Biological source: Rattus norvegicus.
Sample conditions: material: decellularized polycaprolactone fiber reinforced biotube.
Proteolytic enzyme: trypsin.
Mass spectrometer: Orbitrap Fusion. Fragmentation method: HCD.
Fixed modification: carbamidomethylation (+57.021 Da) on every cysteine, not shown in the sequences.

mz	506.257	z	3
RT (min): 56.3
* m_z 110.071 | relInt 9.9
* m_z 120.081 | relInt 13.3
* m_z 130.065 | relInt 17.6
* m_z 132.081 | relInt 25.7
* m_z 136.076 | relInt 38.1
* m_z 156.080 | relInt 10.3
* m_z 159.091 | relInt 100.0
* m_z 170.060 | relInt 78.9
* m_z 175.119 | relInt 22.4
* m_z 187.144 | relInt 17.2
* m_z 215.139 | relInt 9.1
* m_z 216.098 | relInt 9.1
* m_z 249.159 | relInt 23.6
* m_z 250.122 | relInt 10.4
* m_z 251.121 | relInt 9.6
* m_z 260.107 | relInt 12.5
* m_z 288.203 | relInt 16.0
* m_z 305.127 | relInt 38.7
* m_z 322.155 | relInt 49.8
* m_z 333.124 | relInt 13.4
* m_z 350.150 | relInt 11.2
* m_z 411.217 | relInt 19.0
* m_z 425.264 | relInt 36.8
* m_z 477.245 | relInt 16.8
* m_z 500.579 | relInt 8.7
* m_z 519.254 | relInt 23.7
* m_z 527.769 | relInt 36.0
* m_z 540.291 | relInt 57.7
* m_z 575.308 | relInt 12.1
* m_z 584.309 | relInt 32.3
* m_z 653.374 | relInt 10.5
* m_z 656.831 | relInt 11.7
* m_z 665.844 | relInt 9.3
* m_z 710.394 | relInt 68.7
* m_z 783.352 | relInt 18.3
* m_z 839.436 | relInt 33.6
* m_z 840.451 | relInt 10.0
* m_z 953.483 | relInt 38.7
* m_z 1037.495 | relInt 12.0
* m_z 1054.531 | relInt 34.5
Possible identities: {"WYLTNEGIDHLR": 0.99}
PTMs: none
Elemental formula: C69H101N19O20
Theoretical neutral mass: 1515.7470 Da
Cleavages seen: 11 of 11
Protein match: Plectin (Plec, P30427)
Location: 72-83
Taxon: Rattus norvegicus
Precursor neutral mass: 1515.749 Da
Cleavage: one end was not made by the enzyme
Order not fixed by the main ion series: none
Labelled peaks:
110.071 immonium H
136.076 immonium Y
159.091 immonium W
175.119 y1
187.144 int. LT-CO
215.139 int. LT
216.098 int. TN
288.203 y2
322.155 a2
350.150 b2
411.217 y7-H2O^2
425.264 y3
477.245 y8^2
500.579 prec-NH3^3
519.254 y9-NH3^2
527.769 y9^2
540.291 y4
575.308 y10-H2O^2
584.309 y10^2
653.374 y5
656.831 y11-H2O^2
665.844 y11^2
710.394 y6
839.436 y7
953.483 y8
1037.495 y9-NH3
1054.531 y9